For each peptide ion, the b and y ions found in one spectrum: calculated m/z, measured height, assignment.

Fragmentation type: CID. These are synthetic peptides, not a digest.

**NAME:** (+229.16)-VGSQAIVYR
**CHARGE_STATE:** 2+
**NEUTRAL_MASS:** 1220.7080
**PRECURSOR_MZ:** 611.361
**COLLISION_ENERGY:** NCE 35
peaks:
x 175.119, rel_int 6, annotation y1
x 329.239, rel_int 28, annotation b1
x 338.182, rel_int 8, annotation y2
x 375.219, rel_int 2, annotation y6^2
x 386.260, rel_int 10, annotation b2
x 437.251, rel_int 9, annotation y3
x 473.292, rel_int 8, annotation b3
x 550.335, rel_int 7, annotation y4
x 601.351, rel_int 11, annotation b4
x 621.372, rel_int 11, annotation y5
x 672.388, rel_int 84, annotation b5
x 749.430, rel_int 9, annotation y6
x 785.472, rel_int 92, annotation b6
x 836.462, rel_int 13, annotation y7
x 884.540, rel_int 77, annotation b7
x 893.484, rel_int 100, annotation y8
x 1047.604, rel_int 30, annotation b8

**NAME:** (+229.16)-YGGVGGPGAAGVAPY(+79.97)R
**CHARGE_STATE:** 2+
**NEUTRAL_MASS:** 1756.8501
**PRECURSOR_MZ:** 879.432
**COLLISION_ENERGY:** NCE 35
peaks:
x 393.234, rel_int 25, annotation b1
x 418.149, rel_int 4, annotation y2
x 442.705, rel_int 1, annotation y8^2
x 450.255, rel_int 18, annotation b2
x 471.216, rel_int 1, annotation y9^2
x 507.276, rel_int 37, annotation b3
x 515.201, rel_int 69, annotation y3
x 519.742, rel_int 2, annotation y10^2
x 548.253, rel_int 2, annotation y11^2
x 586.238, rel_int 75, annotation y4
x 606.345, rel_int 57, annotation b4
x 626.298, rel_int 5, annotation y13^2
x 663.366, rel_int 43, annotation b5
x 683.319, rel_int 4, annotation y15^2
x 685.307, rel_int 20, annotation y5
x 720.388, rel_int 64, annotation b6
x 742.328, rel_int 65, annotation y6
x 813.365, rel_int 42, annotation y7
x 817.441, rel_int 24, annotation b7
x 884.403, rel_int 5, annotation y8
x 941.424, rel_int 17, annotation y9
x 945.499, rel_int 45, annotation b9
x 1016.536, rel_int 53, annotation b10
x 1038.477, rel_int 44, annotation y10
x 1073.558, rel_int 26, annotation b11
x 1095.498, rel_int 25, annotation y11
x 1152.520, rel_int 60, annotation y12
x 1172.626, rel_int 85, annotation b12
x 1243.663, rel_int 100, annotation b13
x 1251.588, rel_int 10, annotation y13
x 1308.610, rel_int 13, annotation y14
x 1340.716, rel_int 2, annotation b14
x 1365.631, rel_int 37, annotation y15
x 1583.746, rel_int 9, annotation b15

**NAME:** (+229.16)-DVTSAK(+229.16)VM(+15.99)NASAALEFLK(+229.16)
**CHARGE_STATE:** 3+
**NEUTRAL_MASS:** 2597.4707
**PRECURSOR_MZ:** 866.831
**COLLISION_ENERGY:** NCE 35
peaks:
x 345.197, rel_int 25, annotation b1
x 376.276, rel_int 44, annotation y1
x 444.266, rel_int 10, annotation b2
x 475.300, rel_int 1, annotation y6^2
x 489.360, rel_int 31, annotation y2
x 530.824, rel_int 18, annotation b6^2
x 545.313, rel_int 8, annotation b3
x 580.358, rel_int 35, annotation b7^2
x 589.853, rel_int 1, annotation y9^2
x 632.345, rel_int 7, annotation b4
x 636.428, rel_int 62, annotation y3
x 646.874, rel_int 4, annotation y10^2
x 653.876, rel_int 13, annotation b8^2
x 703.382, rel_int 10, annotation b5
x 710.897, rel_int 24, annotation b9^2
x 720.392, rel_int 6, annotation y11^2
x 746.416, rel_int 39, annotation b10^2
x 765.471, rel_int 60, annotation y4
x 789.932, rel_int 21, annotation b11^2
x 825.450, rel_int 57, annotation b12^2
x 878.555, rel_int 40, annotation y5
x 917.511, rel_int 48, annotation b14^2
x 948.555, rel_int 9, annotation y13^2
x 949.592, rel_int 100, annotation y6
x 982.032, rel_int 85, annotation b15^2
x 984.074, rel_int 10, annotation y14^2
x 1020.629, rel_int 29, annotation y7
x 1027.590, rel_int 7, annotation y15^2
x 1055.566, rel_int 42, annotation b16^2
x 1060.640, rel_int 11, annotation b6
x 1078.114, rel_int 12, annotation y16^2
x 1107.661, rel_int 37, annotation y8
x 1112.108, rel_int 31, annotation b17^2
x 1127.648, rel_int 22, annotation y17^2
x 1159.709, rel_int 7, annotation b7
x 1178.698, rel_int 14, annotation y9
x 1292.741, rel_int 13, annotation y10
x 1306.744, rel_int 2, annotation b8
x 1439.777, rel_int 4, annotation y11
x 1491.824, rel_int 1, annotation b10
x 1538.845, rel_int 2, annotation y12
x 1578.856, rel_int 2, annotation b11

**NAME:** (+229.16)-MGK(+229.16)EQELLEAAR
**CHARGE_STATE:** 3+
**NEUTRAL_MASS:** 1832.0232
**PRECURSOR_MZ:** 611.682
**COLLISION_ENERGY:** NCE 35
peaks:
x 175.119, rel_int 5, annotation y1
x 223.622, rel_int 1, annotation y4^2
x 246.156, rel_int 1, annotation y2
x 280.164, rel_int 1, annotation y5^2
x 317.193, rel_int 18, annotation y3
x 336.706, rel_int 2, annotation y6^2
x 361.211, rel_int 8, annotation b1
x 388.249, rel_int 7, annotation b3^2
x 401.227, rel_int 2, annotation y7^2
x 418.232, rel_int 5, annotation b2
x 446.236, rel_int 9, annotation y4
x 452.770, rel_int 26, annotation b4^2
x 465.256, rel_int 3, annotation y8^2
x 516.799, rel_int 11, annotation b5^2
x 529.777, rel_int 6, annotation y9^2
x 559.320, rel_int 16, annotation y5
x 581.321, rel_int 50, annotation b6^2
x 637.863, rel_int 38, annotation b7^2
x 672.404, rel_int 23, annotation y6
x 694.405, rel_int 39, annotation b8^2
x 708.406, rel_int 2, annotation y10^2
x 736.917, rel_int 22, annotation y11^2
x 758.926, rel_int 100, annotation b9^2
x 775.490, rel_int 2, annotation b3
x 794.444, rel_int 54, annotation b10^2
x 801.446, rel_int 10, annotation y7
x 829.963, rel_int 61, annotation b11^2
x 904.533, rel_int 2, annotation b4
x 929.505, rel_int 9, annotation y8
x 1058.548, rel_int 2, annotation y9

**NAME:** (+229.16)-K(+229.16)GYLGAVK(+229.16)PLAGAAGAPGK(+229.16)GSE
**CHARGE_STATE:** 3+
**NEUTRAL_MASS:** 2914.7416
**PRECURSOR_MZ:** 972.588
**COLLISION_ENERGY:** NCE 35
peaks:
x 402.227, rel_int 2, annotation y6^2
x 489.313, rel_int 3, annotation b5^2
x 524.831, rel_int 3, annotation b6^2
x 574.366, rel_int 2, annotation b7^2
x 587.428, rel_int 13, annotation b1
x 601.322, rel_int 2, annotation y12^2
x 644.450, rel_int 2, annotation b2
x 649.372, rel_int 5, annotation y4
x 657.864, rel_int 2, annotation y13^2
x 706.393, rel_int 6, annotation y5
x 752.995, rel_int 100, annotation b8^2
x 801.521, rel_int 13, annotation b9^2
x 803.446, rel_int 68, annotation y6
x 807.513, rel_int 7, annotation b3
x 858.063, rel_int 23, annotation b10^2
x 874.483, rel_int 8, annotation y7
x 885.020, rel_int 28, annotation y15^2
x 893.582, rel_int 44, annotation b11^2
x 920.597, rel_int 27, annotation b4
x 922.092, rel_int 32, annotation b12^2
x 931.505, rel_int 25, annotation y8
x 934.554, rel_int 8, annotation y16^2
x 957.611, rel_int 18, annotation b13^2
x 977.618, rel_int 3, annotation b5
x 993.129, rel_int 28, annotation b14^2
x 998.583, rel_int 5, annotation y18^2
x 1002.542, rel_int 26, annotation y9
x 1021.640, rel_int 33, annotation b15^2
x 1048.656, rel_int 11, annotation b6
x 1055.125, rel_int 10, annotation y19^2
x 1057.159, rel_int 55, annotation b16^2
x 1073.579, rel_int 7, annotation y10
x 1105.685, rel_int 1, annotation b17^2
x 1130.600, rel_int 27, annotation y11
x 1134.196, rel_int 3, annotation b18^2
x 1136.657, rel_int 3, annotation y20^2
x 1147.724, rel_int 14, annotation b7
x 1165.168, rel_int 16, annotation y21^2
x 1201.637, rel_int 12, annotation y12
x 1312.825, rel_int 3, annotation b19^2
x 1314.721, rel_int 5, annotation y13
x 1411.774, rel_int 33, annotation y14
x 1504.982, rel_int 8, annotation b8
x 1769.032, rel_int 1, annotation y15
x 1786.156, rel_int 1, annotation b11

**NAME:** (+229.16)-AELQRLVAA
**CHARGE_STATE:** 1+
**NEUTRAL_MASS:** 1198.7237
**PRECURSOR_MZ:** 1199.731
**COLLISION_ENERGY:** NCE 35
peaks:
x 430.250, rel_int 24, annotation b2
x 529.346, rel_int 8, annotation y5
x 543.334, rel_int 18, annotation b3
x 657.404, rel_int 6, annotation y6
x 671.393, rel_int 34, annotation b4
x 770.488, rel_int 100, annotation y7
x 827.494, rel_int 57, annotation b5
x 899.531, rel_int 6, annotation y8
x 940.578, rel_int 19, annotation b6
x 1039.646, rel_int 38, annotation b7
x 1110.683, rel_int 88, annotation b8

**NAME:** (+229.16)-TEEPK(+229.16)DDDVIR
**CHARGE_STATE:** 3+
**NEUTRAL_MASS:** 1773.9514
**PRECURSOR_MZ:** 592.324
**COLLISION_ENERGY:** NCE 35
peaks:
x 175.119, rel_int 3, annotation y1
x 331.218, rel_int 2, annotation b1
x 387.271, rel_int 33, annotation y3
x 460.260, rel_int 13, annotation b2
x 502.298, rel_int 24, annotation y4
x 522.310, rel_int 5, annotation b5^2
x 545.309, rel_int 2, annotation y7^2
x 579.824, rel_int 35, annotation b6^2
x 617.325, rel_int 16, annotation y5
x 637.337, rel_int 45, annotation b7^2
x 658.356, rel_int 6, annotation y9^2
x 686.356, rel_int 2, annotation b4
x 694.851, rel_int 100, annotation b8^2
x 722.878, rel_int 4, annotation y10^2
x 732.352, rel_int 1, annotation y6
x 744.385, rel_int 31, annotation b9^2
x 800.927, rel_int 25, annotation b10^2

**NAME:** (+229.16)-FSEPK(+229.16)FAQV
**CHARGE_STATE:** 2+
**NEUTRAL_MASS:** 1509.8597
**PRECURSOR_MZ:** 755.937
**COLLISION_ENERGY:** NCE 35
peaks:
x 377.239, rel_int 12, annotation b1
x 464.250, rel_int 11, annotation y4
x 524.305, rel_int 17, annotation y7^2
x 593.313, rel_int 43, annotation b3
x 597.850, rel_int 31, annotation b6^2
x 633.368, rel_int 51, annotation b7^2
x 690.366, rel_int 2, annotation b4
x 697.398, rel_int 100, annotation b8^2
x 821.508, rel_int 2, annotation y5
x 918.561, rel_int 55, annotation y6
x 1047.624, rel_int 7, annotation b5
x 1134.636, rel_int 19, annotation y8
x 1194.692, rel_int 1, annotation b6
x 1265.729, rel_int 3, annotation b7

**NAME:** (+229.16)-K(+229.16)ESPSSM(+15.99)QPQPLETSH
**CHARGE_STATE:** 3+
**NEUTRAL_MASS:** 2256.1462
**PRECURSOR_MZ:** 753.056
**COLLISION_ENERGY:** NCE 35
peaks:
x 243.109, rel_int 3, annotation y2
x 344.156, rel_int 11, annotation y3
x 358.739, rel_int 6, annotation b2^2
x 402.255, rel_int 6, annotation b3^2
x 454.727, rel_int 9, annotation y8^2
x 473.199, rel_int 6, annotation y4
x 494.297, rel_int 6, annotation b5^2
x 537.813, rel_int 9, annotation b6^2
x 587.428, rel_int 6, annotation b1
x 611.331, rel_int 11, annotation b7^2
x 675.360, rel_int 71, annotation b8^2
x 683.336, rel_int 37, annotation y6
x 716.471, rel_int 9, annotation b2
x 723.887, rel_int 6, annotation b9^2
x 727.833, rel_int 3, annotation y13^2
x 787.916, rel_int 100, annotation b10^2
x 803.503, rel_int 6, annotation b3
x 892.984, rel_int 26, annotation b12^2
x 908.447, rel_int 29, annotation y8
x 957.506, rel_int 49, annotation b13^2
x 987.588, rel_int 3, annotation b5
x 1008.030, rel_int 20, annotation b14^2
x 1051.546, rel_int 23, annotation b15^2
x 1349.714, rel_int 9, annotation b8